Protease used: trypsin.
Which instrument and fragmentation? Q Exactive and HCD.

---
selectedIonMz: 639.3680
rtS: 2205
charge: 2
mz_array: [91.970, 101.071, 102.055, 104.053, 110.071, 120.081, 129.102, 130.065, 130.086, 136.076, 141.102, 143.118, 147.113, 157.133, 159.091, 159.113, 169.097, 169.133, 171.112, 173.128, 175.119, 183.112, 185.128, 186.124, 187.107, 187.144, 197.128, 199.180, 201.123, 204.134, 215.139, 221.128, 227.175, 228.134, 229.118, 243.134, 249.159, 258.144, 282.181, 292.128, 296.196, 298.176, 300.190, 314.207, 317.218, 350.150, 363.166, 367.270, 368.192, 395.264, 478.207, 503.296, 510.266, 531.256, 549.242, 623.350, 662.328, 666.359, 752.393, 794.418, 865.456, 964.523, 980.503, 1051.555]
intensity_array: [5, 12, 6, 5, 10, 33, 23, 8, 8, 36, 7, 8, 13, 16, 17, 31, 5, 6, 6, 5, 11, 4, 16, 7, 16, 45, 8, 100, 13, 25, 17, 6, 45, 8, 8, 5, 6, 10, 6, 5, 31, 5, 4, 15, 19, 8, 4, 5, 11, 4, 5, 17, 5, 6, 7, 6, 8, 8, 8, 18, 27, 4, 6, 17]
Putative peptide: LLSVAGAYWLGK, confident, 99%
Elemental formula: C62H96N14O15
Calculated monoisotopic mass: 1276.7180 Da
Bonds covered: 9 of 11
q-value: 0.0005
Measured neutral mass: 1276.721 Da
Stretches of unproven order: G6-A7
Identified fragments:
147.113  y1
204.134  y2
317.218  y3
503.296  y4
666.359  y5
794.418  y7
865.456  y8
964.523  y9
1051.555  y10
227.175  b2
314.207  b3
129.102  y1-H2O
130.086  y1-NH3
186.124  y2-H2O
187.107  y2-NH3
300.190  y3-NH3
296.196  b3-H2O
395.264  b4-H2O
199.180  a2
143.118  VA-CO internal
171.112  VA internal
173.128  LS-CO internal
183.112  LS-H2O internal
201.123  LS internal
228.134  VAG internal
258.144  SVA internal
292.128  GAY internal
350.150  YW internal
363.166  AGAY internal
478.207  GAYW internal
136.076  imm(Y)
159.091  imm(W)
Probably mixed in: LALDLEIATYR (2+), giving y1 175.119, b2 185.128, y4 510.266, y5 623.350, y6 752.393, y8 980.503